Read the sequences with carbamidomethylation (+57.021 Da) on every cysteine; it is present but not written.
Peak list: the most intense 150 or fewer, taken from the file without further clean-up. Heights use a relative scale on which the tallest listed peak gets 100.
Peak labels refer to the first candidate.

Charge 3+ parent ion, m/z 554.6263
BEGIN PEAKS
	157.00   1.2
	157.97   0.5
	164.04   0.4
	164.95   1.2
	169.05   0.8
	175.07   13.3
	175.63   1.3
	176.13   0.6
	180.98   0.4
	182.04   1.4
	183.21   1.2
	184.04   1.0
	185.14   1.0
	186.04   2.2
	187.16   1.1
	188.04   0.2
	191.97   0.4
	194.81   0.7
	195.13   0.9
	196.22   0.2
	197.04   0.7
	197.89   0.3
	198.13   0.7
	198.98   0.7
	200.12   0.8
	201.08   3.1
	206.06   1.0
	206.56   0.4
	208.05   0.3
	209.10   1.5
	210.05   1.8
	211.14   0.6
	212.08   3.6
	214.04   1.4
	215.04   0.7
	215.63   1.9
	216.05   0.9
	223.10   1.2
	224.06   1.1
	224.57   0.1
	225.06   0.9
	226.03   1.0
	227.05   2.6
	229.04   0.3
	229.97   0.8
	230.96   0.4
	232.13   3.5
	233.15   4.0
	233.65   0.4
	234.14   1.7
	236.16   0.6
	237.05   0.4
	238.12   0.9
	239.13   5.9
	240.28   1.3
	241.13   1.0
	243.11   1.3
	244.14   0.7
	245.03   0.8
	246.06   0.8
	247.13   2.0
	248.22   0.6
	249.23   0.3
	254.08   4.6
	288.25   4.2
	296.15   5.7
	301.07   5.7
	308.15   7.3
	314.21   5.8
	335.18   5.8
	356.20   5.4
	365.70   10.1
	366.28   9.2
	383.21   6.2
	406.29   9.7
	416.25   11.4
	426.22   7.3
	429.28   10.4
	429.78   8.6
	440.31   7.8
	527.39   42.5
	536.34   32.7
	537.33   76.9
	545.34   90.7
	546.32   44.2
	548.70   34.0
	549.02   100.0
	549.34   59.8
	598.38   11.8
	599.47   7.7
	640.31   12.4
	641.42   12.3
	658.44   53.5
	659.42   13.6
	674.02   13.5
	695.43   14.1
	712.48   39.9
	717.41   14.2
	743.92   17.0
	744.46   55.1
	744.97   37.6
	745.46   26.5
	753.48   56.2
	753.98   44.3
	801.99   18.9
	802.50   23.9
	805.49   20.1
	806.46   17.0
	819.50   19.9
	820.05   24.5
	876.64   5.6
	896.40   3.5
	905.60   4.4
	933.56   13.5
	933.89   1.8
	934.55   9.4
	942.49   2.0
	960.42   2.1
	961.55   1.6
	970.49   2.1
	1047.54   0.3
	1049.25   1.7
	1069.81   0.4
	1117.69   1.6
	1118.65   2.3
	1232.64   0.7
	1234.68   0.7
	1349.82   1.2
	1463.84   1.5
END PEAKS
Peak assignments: 175.07 y1, 308.15 y5++, 365.70 y6++, 429.28 y7++, 753.48 y12++, 416.25 b3, 545.34 b4, 658.44 b5, 805.49 b6, 933.56 b7, 1118.65 b9, 744.46 b12++, 314.21 y2-NH3, 598.38 y5-NH3, 640.31 b5-H2O, 527.39 b4-H2O or y4-NH3, 549.02 precursor-H2O+++, 546.32 b4 isotope, 659.42 b5 isotope
Best hit: RCVELFQNANVRR (99%)
Modifications: only the fixed ones | Monoisotopic mass: 1660.8580 Da | Precursor mass error: -0.6 ppm | Protein's organism: Acidithiobacillus caldus

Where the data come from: The biological material was derived from Acidithiobacillus caldus. Conditions of this sample: material: planktonic cells. Proteins were digested with trypsin. Source instrument: LTQ Orbitrap Elite. MS2 resolution: low (0.5 m/z tolerance).